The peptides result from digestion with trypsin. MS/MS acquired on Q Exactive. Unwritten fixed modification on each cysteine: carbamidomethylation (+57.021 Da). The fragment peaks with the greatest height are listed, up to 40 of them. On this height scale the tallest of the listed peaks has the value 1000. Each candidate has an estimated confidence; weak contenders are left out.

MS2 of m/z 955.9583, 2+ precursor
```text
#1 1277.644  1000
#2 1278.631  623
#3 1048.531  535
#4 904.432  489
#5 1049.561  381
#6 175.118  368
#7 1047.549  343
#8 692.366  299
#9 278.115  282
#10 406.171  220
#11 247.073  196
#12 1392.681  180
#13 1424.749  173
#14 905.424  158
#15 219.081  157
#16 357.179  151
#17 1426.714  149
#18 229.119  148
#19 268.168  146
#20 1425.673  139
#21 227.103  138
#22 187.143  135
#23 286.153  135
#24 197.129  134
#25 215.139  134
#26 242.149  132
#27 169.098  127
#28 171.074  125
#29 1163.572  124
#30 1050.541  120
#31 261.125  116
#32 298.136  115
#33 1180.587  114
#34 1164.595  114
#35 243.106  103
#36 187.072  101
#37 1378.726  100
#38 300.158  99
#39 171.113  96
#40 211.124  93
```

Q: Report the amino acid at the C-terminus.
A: Arginine, i.e. R.

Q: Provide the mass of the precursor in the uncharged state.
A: Using (m/z − 1.00728) × 2, the mass is 1909.902 Da.

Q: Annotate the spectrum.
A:
175.118,y1
692.366,y5
904.432,y7
1180.587,y9
1277.644,y10
1392.681,y11
278.115,b2
406.171,b3
1163.572,y9-NH3
357.179,int. QLD

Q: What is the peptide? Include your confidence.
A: YNQLDPYLPDLLMCR
Confidence: firm, 99%
Next best: none close

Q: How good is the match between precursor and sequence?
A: Computed m/z 955.9606, giving -2.4 ppm error.

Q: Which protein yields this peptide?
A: 3'-phosphoadenosine 5'-phosphate phosphatase (cysQ, P9WKJ1), residues 237 to 251.

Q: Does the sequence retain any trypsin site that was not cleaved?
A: Count: 0.

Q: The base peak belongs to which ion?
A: m/z 1277.644 is y10: the last 10 residues (PYLPDLLMCR), charge 1+.